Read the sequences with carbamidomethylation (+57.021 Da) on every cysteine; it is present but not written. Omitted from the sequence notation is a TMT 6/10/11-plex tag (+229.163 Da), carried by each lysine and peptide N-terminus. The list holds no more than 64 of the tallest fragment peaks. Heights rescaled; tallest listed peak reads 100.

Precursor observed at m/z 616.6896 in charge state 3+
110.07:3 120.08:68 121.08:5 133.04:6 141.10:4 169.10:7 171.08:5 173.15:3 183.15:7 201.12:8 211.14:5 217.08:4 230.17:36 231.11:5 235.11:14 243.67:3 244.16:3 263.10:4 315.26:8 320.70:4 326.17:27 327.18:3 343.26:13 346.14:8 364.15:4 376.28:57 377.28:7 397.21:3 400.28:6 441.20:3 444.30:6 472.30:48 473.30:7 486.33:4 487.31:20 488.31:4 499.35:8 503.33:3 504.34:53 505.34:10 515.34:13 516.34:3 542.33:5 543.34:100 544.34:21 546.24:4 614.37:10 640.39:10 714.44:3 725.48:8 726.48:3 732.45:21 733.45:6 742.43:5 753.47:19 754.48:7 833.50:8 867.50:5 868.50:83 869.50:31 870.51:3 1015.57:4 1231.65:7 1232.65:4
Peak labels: 376.28 (y1 +K), 543.34 (y2 +S(ph)), 640.39 (y3 +P), 320.70 (y3^2), 753.47 (y4 +L), 868.50 (y5 +D), 1015.57 (y6 +F), 833.50 (b3 +VKF), 542.33 (y3-H3PO4), 499.35 (y6-H2O^2), 120.08 (imm F), 544.34 (y2+i), 754.48 (y4+i), 869.50 (y5+i)
Top hit: VKFFDLPS(ph)K (confidence 0.90)
Molecular formula: C77[13C]12H142N14[15N]3O22P; Precursor mass error: -5.2 ppm; Cleavages seen: 6 of 8

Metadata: The sample originates from Mus musculus. Sample details: strain: C57BL/6J; material: pancreatic islets. Fragment masses are of low resolution, good to about 0.5 m/z.